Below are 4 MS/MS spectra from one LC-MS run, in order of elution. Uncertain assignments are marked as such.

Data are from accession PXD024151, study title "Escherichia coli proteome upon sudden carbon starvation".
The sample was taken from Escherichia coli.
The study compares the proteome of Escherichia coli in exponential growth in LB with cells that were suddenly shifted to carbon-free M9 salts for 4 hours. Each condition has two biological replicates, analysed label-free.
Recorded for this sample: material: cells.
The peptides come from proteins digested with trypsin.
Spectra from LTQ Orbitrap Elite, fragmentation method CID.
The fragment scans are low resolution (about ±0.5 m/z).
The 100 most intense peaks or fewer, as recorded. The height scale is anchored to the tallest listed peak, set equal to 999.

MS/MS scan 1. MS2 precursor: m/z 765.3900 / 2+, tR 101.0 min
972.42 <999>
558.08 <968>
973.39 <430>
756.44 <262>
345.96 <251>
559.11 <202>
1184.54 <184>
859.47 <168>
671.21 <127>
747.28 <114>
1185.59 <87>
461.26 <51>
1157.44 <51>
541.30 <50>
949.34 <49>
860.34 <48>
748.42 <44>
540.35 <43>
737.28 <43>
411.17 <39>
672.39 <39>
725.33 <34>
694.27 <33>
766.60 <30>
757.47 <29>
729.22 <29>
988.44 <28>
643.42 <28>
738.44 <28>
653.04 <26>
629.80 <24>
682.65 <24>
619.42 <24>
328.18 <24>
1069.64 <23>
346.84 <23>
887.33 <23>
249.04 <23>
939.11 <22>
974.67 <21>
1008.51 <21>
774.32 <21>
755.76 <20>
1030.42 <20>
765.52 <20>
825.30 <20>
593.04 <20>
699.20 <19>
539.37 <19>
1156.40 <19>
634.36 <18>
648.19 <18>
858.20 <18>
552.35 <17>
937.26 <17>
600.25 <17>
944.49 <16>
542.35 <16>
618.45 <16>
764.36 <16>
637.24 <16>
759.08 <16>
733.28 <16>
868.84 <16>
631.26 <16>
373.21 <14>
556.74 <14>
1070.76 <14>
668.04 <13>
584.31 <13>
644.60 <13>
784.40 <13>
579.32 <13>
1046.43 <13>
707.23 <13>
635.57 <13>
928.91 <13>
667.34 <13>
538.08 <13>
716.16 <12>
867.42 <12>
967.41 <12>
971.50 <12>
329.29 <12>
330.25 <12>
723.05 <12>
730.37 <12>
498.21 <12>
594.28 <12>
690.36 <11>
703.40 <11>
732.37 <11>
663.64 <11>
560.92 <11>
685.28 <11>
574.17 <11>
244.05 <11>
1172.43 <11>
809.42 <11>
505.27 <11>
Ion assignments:
249.04  y2
345.96  y3
461.26  y4
558.08  y5
671.21  y6
774.32  y7
887.33  y8
988.44  y9
643.42  b6
859.47  b8
972.42  b9
1069.64  b10
1184.54  b11
328.18  y3-H2O
559.11  y5 M+1
644.60  b6 M+1
672.39  y6 M+1
860.34  b8 M+1
973.39  b9 M+1
1070.76  b10 M+1
1185.59  b11 M+1
Peptide: GRLNTTLCIPDPTE (secure)
Mods: none
Calculated mass: 1528.7555 Da
Precursor mass error: +6.5 ppm
Intensity explained: 67%
Bond coverage: 8 of 13
Measured neutral mass: 1528.765 Da

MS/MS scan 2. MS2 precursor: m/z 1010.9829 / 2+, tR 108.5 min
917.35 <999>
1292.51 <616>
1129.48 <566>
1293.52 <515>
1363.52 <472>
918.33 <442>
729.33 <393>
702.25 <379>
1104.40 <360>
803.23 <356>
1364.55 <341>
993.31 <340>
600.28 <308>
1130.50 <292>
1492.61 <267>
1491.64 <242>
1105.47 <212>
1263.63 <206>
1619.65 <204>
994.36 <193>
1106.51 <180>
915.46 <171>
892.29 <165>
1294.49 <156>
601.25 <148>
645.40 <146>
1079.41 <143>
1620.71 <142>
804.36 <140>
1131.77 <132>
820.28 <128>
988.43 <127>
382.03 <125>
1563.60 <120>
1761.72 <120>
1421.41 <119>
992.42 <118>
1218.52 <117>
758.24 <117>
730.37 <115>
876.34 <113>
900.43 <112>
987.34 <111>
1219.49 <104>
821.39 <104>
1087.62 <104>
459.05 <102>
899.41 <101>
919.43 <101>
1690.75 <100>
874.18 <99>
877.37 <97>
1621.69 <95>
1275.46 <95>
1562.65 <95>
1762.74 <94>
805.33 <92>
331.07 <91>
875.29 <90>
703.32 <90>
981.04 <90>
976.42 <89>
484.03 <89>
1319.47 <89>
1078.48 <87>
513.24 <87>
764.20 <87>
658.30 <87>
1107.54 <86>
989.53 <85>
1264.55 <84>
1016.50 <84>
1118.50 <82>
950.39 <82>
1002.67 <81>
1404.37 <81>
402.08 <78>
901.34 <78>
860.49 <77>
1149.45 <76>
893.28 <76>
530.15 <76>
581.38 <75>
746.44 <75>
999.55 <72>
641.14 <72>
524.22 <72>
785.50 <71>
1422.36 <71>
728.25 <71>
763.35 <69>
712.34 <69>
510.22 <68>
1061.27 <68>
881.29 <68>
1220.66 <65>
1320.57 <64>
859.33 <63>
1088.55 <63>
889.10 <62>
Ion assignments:
702.25  y7
803.23  y8
917.35  y9
1016.50  y10
1129.48  y11
1292.51  y12
1363.52  y13
1491.64  y14
746.44  y14²⁺
1619.65  y16
1690.75  y17
1761.72  y18
881.29  y18²⁺
331.07  b3
402.08  b4
530.15  b6
658.30  b7
729.33  b8
892.29  b9
1104.40  b11
1218.52  b12
1319.47  b13
1275.46  y12-NH3
641.14  b7-NH3
712.34  b8-NH3
987.34  b10-H2O
988.43  b10-NH3
459.05  y5 or b5
1562.65  y15 or b15
703.32  y7 M+1
730.37  b8 M+1
804.36  y8 M+1
893.28  b9 M+1
918.33  y9 M+1
989.53  b10-NH3 M+1
1105.47  b11 M+1
1130.50  y11 M+1
1219.49  b12 M+1
1293.52  y12 M+1
1320.57  b13 M+1
1364.55  y13 M+1
1492.61  y14 M+1
1620.71  y16 M+1
1762.74  y18 M+1
Peptide: MQAAGAQAYLVNTGWN(-nh3)GTGK (favoured)
Measured neutral mass: 2019.951 Da

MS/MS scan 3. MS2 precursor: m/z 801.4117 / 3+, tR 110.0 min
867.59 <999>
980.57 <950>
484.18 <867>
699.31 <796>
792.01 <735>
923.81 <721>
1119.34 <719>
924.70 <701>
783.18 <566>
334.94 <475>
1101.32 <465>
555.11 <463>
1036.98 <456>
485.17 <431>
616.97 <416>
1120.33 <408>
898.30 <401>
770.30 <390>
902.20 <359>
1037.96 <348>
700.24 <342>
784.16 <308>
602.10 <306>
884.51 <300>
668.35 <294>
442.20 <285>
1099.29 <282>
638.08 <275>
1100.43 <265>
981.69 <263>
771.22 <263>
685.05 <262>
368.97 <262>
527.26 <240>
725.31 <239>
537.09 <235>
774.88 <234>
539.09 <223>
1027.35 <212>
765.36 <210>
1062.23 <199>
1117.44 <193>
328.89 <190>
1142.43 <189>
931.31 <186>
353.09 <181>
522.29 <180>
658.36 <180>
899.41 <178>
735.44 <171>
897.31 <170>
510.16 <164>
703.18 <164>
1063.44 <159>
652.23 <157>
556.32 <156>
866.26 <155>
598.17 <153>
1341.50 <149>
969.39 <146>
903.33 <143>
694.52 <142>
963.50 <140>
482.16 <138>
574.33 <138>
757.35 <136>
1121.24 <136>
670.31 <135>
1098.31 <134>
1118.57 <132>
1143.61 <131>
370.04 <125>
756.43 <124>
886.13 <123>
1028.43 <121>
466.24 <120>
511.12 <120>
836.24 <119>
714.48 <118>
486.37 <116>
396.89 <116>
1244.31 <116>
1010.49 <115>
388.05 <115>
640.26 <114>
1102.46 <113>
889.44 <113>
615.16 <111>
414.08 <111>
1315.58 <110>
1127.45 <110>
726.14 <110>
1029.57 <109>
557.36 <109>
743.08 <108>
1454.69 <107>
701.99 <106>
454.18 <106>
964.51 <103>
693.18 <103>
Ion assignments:
522.29  y4
836.24  y7
725.31  y13²⁺
484.18  y13³⁺
867.59  y16²⁺
1101.32  y21²⁺
328.89  b4
442.20  b5
668.35  b7
783.18  b8
1010.49  b11
670.31  b14²⁺
537.09  b6-H2O
765.36  b8-H2O
555.11  b6 or b12²⁺
774.88  y14²⁺ or b16-H2O²⁺
784.16  b8 M+1
Peptide: AEGALLIN(deam)AVGVDDVKQADEM(ox)VK (probable)
Mods: deamidation on N8 and oxidation on M21
Calculated mass: 2401.2047 Da
Precursor mass error: +3.6 ppm
Intensity explained: 23%
Bond coverage: 10 of 22
Measured neutral mass: 2401.213 Da

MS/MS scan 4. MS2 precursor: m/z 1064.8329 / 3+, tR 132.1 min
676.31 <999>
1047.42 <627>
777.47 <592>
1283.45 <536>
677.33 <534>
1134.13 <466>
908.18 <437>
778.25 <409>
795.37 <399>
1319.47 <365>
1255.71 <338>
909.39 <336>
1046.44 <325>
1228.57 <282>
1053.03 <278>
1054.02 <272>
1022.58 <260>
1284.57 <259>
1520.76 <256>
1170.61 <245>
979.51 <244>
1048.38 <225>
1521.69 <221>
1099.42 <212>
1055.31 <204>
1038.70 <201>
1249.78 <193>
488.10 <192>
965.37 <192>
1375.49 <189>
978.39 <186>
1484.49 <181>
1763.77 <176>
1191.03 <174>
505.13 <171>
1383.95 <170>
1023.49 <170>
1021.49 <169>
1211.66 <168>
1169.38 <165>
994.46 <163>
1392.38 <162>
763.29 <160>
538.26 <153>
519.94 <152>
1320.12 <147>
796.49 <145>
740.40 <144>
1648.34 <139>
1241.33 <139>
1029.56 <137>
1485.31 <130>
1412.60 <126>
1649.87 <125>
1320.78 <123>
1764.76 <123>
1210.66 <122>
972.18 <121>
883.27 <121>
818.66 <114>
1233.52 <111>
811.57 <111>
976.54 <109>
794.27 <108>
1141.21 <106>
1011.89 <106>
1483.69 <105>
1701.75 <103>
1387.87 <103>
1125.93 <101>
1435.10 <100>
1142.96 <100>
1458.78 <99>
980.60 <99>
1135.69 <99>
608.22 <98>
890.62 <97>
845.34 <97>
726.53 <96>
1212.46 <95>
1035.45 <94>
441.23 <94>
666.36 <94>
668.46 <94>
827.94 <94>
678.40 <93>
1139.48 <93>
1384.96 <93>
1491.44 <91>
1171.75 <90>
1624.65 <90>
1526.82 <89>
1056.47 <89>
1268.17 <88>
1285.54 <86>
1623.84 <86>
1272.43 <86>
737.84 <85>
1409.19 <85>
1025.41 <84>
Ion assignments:
677.33  y5
909.39  y7
1056.47  y8
1170.61  y9
1284.57  y10
1412.60  y11
1526.82  y12
827.94  y13²⁺
1191.03  y19²⁺
1255.71  y20²⁺
1319.47  y21²⁺
1435.10  y23²⁺
1484.49  y24²⁺
1011.89  b17²⁺
1046.44  y16-H2O²⁺
538.26  b5-NH3
795.37  b7-NH3
979.51  b9-NH3
1228.57  b11-H2O
678.40  y5 M+1
796.49  b7-NH3 M+1
980.60  b9-NH3 M+1
1171.75  y9 M+1
1285.54  y10 M+1
Peptide: QPVTEQEIASYYEQNKNNFMTPEQ(deam)FR (uncertain); else QPVTEQEIASYYEQNKNN(deam)FMTPEQFR (outside chance); else QPVTEQEIASYYEQNKN(deam)NFMTPEQFR (outside chance)
Measured neutral mass: 3191.477 Da